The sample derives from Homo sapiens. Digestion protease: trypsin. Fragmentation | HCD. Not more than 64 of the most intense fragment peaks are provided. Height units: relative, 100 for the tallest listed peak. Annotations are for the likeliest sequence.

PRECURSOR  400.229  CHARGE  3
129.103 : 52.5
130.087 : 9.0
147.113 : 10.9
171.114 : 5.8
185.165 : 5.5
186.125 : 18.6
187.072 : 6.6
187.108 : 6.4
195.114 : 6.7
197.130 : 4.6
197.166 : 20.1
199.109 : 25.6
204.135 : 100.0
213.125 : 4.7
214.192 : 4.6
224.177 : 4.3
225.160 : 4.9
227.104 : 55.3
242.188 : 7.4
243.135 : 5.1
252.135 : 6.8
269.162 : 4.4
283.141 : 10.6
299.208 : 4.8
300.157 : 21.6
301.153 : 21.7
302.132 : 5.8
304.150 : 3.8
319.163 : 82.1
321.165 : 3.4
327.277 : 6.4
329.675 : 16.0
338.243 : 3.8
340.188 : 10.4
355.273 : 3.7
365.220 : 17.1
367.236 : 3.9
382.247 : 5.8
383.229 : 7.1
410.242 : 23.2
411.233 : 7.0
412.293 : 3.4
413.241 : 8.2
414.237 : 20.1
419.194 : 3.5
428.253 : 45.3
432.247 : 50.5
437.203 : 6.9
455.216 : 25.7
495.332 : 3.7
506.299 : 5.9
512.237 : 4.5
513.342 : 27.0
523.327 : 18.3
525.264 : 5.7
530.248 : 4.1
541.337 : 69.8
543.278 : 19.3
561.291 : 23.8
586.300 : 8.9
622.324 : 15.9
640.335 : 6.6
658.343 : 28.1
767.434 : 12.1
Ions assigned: y1 +K 147.11, y2 +G 204.14, y3 +N[+0.9840] 319.16, y4 +I 432.25, y5 +E 561.29, y6 +P 658.34, y6^2+ 329.68, b2 +KL 242.19, b3 +G 299.21, b4 +E 428.25, b5 +L 541.34, b7 +PE 767.43, y1-H2O 129.10, y1-NH3 130.09, y2-H2O 186.13, y2-NH3 187.11, y3-H2O 301.15, y4-H2O 414.24, y5-H2O 543.28, y6-H2O 640.34, y6-NH3^2+ 321.17, b2-H2O 224.18, b2-NH3 225.16, b4-H2O 410.24, b5-H2O 523.33, a2 214.19, a5 513.34, internal LG 171.11, internal GE 187.07, internal PE-CO 199.11, internal PE 227.10, internal EL 243.14, internal LGE 300.16, internal ELP 340.19, internal LGEL 413.24, internal PEIN[+0.9840] 455.22, internal PEIN[+0.9840]G 512.24
Top hit: KLGELPEIN[+0.9840]GK
Probability: 99%
Also possible: none in contention
PTMs: deamidation on N9
Chemical formula: C53H91N13O18
Theoretical neutral mass: 1197.6605 Da
Intensity explained: 82%
Backbone bonds with an ion: 9 of 10
Source protein: Alpha-globin transcription factor CP2 (TFCP2, Q12800)
Protein positions: 104-114
Precursor neutral mass: 1197.665 Da
Order not fixed by the main ion series: K1-L2